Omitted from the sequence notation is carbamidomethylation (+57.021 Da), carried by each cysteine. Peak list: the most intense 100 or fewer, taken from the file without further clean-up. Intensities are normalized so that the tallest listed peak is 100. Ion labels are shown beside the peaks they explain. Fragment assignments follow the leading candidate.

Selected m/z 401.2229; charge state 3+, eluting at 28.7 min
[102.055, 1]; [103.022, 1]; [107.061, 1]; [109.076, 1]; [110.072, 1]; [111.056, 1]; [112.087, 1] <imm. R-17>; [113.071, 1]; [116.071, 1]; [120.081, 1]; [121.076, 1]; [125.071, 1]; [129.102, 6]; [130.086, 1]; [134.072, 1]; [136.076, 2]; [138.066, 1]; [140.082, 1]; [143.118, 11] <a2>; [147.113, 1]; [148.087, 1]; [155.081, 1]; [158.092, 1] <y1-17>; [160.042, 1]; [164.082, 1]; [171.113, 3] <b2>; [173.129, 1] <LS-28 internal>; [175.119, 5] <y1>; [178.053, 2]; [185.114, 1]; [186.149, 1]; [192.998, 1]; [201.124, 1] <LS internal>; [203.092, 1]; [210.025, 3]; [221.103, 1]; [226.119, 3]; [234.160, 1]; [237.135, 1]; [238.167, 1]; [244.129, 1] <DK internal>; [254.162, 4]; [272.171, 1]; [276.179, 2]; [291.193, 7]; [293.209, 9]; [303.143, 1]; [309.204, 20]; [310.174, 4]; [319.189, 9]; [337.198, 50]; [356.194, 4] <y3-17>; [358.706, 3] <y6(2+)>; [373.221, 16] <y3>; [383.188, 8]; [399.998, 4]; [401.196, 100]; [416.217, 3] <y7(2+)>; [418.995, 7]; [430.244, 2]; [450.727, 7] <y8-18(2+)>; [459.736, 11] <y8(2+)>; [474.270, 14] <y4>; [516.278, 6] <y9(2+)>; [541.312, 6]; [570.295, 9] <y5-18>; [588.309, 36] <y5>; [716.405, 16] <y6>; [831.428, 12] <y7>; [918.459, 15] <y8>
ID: GLLSDKNTPTR
Posterior probability: 0.99
Other contenders: nothing close
PTMs: none | Calculated monoisotopic mass: 1200.6463 Da | Precursor mass error: +0.5 ppm | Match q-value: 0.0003 | Protein match: ER membrane protein complex subunit 1 (CHLRE_01g042550v5, A0A2K3E7I4) | Position in protein: 474-484 | Organism: Chlamydomonas reinhardtii | Observed mass: 1200.647 Da

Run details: Material from Chlamydomonas reinhardtii was analysed. Recorded for this sample: material: isolated lipid droplets; treatment: nitrogen starvation; genotype: abhd1-1 knockout. Protein digestion was performed with trypsin. Instrument used: Q Exactive HF.